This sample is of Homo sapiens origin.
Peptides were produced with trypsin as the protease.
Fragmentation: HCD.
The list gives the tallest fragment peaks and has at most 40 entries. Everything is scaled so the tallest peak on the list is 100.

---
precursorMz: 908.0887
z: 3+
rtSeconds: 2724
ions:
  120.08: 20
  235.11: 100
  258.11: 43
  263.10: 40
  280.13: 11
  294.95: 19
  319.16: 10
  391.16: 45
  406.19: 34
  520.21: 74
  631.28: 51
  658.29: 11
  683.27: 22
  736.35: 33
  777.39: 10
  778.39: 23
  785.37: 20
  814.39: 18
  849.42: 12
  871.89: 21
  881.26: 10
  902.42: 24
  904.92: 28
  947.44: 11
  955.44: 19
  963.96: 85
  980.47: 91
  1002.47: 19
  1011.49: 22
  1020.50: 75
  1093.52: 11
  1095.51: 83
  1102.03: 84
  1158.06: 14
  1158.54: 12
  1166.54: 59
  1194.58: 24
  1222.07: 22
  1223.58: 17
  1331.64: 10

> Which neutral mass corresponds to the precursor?
2721.244 Da, obtained as 3 × (m/z − 1.00728).

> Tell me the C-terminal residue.
Residue: lysine (K).

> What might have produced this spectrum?
DFQEYLTQQTHHVN[Deamidated]MISGSVSGDK
Confidence: 0.99
Lower-ranked matches: none found

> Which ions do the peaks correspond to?
immonium F 120.08 | a2 235.11 | int QE 258.11 | b2 263.10 | y3 319.16 | b3 391.16 | y4 406.19 | b4 520.21 | b5 683.27 | y8 736.35 | y15²⁺ 785.37 | b13²⁺ 814.39 | y9 849.42 | b14²⁺ 871.89 | precursor-NH3³⁺ 902.42 | y17-NH3²⁺ 904.92 | y18-NH3²⁺ 955.44 | y18²⁺ 963.96 | y10 980.47 | y19-H2O²⁺ 1011.49 | y19²⁺ 1020.50 | y20-NH3²⁺ 1093.52 | y11 1095.51 | y20²⁺ 1102.03 | y21-NH3²⁺ 1158.06 | y21²⁺ 1166.54 | y12 1194.58 | b22-H2O²⁺ 1222.07 | y13 1331.64

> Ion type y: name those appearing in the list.
y3, y4, y8, y9, y10, y11, y12, y13, y15, y18, y19, y20 and y21.